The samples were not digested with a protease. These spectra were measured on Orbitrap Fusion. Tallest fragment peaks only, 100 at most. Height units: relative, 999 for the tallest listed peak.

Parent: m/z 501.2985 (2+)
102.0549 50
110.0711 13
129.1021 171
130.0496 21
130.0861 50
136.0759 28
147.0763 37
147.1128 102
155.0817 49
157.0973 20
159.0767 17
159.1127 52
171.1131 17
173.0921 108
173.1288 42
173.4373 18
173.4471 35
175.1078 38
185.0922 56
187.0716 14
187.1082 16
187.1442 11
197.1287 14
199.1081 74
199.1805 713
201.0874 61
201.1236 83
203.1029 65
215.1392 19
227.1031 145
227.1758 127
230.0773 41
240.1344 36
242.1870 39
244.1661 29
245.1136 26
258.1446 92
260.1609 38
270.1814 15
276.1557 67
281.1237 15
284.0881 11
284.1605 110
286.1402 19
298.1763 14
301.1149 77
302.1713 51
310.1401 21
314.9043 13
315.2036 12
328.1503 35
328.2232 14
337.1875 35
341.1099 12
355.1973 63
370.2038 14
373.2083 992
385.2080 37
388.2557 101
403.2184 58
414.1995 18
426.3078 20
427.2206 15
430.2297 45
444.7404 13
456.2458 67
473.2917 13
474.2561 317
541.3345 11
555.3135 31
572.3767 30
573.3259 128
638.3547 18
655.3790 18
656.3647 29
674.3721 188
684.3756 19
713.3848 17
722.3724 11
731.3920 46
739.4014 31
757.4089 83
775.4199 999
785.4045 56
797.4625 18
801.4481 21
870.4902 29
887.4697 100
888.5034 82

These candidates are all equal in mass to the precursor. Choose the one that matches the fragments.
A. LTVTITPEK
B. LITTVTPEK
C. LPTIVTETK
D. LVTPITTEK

B; LITTVTPEK. b and y ions matched: 6 for A, 10 for B, 2 for C and 3 for D.

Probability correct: 99%
Assigned peaks:
ion	m/z
y7	775.42
y3	373.21
a2	199.18
y4	474.26
y6	674.37
y1-H2O	129.10
internal PE	227.10
y5	573.33
b2	227.18
internal TTV-H2O	284.16
y1	147.11
y2-H2O	258.14
internal TV	201.12
y7-H2O	757.41
y8	888.50
internal TP	199.11
y2	276.16
y4-H2O	456.25
internal TT	203.10
y3-H2O	355.20
internal TTVT	403.22
internal TT-H2O	185.09
internal TTV	302.17
imm(E)	102.05
y1-NH3	130.09
internal TV-CO	173.13
internal TT-CO	175.11
internal TPE	328.15
y5-H2O	555.31
y6-H2O	656.36
y8-H2O	870.49
internal TPE-H2O	310.14
internal IT	215.14
internal TP-CO	171.11
internal VTPE	427.22
b3	328.22
internal IT-H2O	197.13
internal VTP	298.18
internal IT-CO	187.14